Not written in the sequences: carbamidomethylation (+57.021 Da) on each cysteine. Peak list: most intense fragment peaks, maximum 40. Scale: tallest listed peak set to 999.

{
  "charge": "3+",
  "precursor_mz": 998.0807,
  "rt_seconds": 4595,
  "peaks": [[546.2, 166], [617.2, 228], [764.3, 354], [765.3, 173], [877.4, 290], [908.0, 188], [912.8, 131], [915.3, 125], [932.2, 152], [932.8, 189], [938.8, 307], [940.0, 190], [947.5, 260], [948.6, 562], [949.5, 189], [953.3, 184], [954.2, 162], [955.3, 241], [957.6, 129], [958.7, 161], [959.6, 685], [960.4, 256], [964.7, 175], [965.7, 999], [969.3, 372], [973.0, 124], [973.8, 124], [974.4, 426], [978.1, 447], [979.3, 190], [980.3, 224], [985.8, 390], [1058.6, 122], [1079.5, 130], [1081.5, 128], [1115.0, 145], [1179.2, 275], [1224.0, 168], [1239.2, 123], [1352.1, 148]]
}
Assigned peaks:
m/z 546.2: y4
m/z 617.2: y5
m/z 764.3: y6
m/z 765.3: y6+i
m/z 877.4: y7
m/z 965.7: precursor-H3PO4³⁺
m/z 974.4: b18-H3PO4²⁺
m/z 985.8: y17²⁺
m/z 1058.6: b19²⁺
m/z 1115.0: b20²⁺
m/z 1224.0: b22²⁺
m/z 1239.2: b23-H3PO4²⁺
m/z 1352.1: b24²⁺
First choice: QEPLGS(ph)DSEGVNCLAYDEAIM(ox)AQQDR
Posterior probability: 35%
Lower-ranked matches: QEPLGSDSEGVNCLAY(ph)DEAIM(ox)AQQDR, probability 30%; QEPLGSDS(ph)EGVNCLAYDEAIM(ox)AQQDR, probability 25%
The fragments leave the site open.
From protein: Ubiquitin thioesterase OTUB1 (Otub1, Q7TQI3)
Taxon: Mus musculus

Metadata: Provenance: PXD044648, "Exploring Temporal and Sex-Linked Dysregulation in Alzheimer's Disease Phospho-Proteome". The specimen is from Mus musculus. Experimental condition: material: hippocampus; time: 9 months of age; extract: TiO2-enriched phosphopeptides. The digesting enzyme was trypsin. Data were collected with CID fragmentation on LTQ Orbitrap Elite. Fragment tolerance: 0.5 m/z.